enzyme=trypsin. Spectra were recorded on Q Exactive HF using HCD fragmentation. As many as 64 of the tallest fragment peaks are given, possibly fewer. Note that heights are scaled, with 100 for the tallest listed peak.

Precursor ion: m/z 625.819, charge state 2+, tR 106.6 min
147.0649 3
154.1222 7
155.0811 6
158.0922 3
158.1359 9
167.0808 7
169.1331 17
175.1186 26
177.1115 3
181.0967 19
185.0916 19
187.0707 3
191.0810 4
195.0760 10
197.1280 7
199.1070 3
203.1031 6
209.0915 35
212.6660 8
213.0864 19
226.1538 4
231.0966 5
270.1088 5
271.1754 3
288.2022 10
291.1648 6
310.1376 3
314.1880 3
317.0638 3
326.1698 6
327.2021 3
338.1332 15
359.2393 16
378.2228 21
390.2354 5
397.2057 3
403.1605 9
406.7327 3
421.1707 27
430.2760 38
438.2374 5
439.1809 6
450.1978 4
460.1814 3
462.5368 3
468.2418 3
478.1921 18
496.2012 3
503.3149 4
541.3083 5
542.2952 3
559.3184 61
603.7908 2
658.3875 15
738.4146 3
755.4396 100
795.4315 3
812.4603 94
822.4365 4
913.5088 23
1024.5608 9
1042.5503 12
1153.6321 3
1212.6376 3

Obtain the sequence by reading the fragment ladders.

The neutral mass calculated from the precursor m/z 625.819 and charge 2+ is 1249.623 Da.

With water plus a proton (19.018) as the starting point, the y ladder from the C-terminus reads:
y1 175.1186: +156.1008 = R
y2 288.2022: +113.0836 = L/I
y3 359.2393: +71.0371 = A
y4 430.2760: +71.0367 = A
y5 559.3184: +129.0424 = E
y6 658.3875: +99.0691 = V
y7 755.4396: +97.0521 = P
y8 812.4603: +57.0207 = G
y9 913.5088: +101.0485 = T
y10 1042.5503: +129.0415 = E
How far from the last y ion to MH+? 208.08 = a gap that may be A + H (this step gives no order)

Series: b; read from: N-terminus; start: a proton (1.007):
b2 209.0915: +208.0842 = a gap that may be A + H (this step gives no order)
b3 338.1332: +129.0417 = E
b4 439.1809: +101.0477 = T
b5 496.2012: +57.0203 = G

The steps fix {208.0842}ETGPVEAALR, where a mass stands for residues that they leave open. I and L are not distinguished.

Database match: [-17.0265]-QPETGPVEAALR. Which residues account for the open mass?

208.0842: [-17.0265]-QP, 208.085 by calculation
Whole peptide: calculated 1249.630 Da, measured 1249.623.

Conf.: firm, 99%
Peak labels:
175.12	y1
288.20	y2
359.24	y3
430.28	y4
559.32	y5
658.39	y6
755.44	y7
378.22	y7++
812.46	y8
406.73	y8++
913.51	y9
1042.55	y10
209.09	b2
338.13	b3
439.18	b4
496.20	b5
158.09	y1-NH3
271.18	y2-NH3
541.31	y5-H2O
542.30	y5-NH3
738.41	y7-NH3
795.43	y8-NH3
191.08	b2-H2O
421.17	b4-H2O
478.19	b5-H2O
181.10	a2
310.14	a3
155.08	int(GP)
169.13	int(PV-CO)
197.13	int(PV)
203.10	int(ET-CO)
213.09	int(ET-H2O)
231.10	int(ET)
326.17	int(PVE)
397.21	int(PVEA)
468.24	int(PVEAA)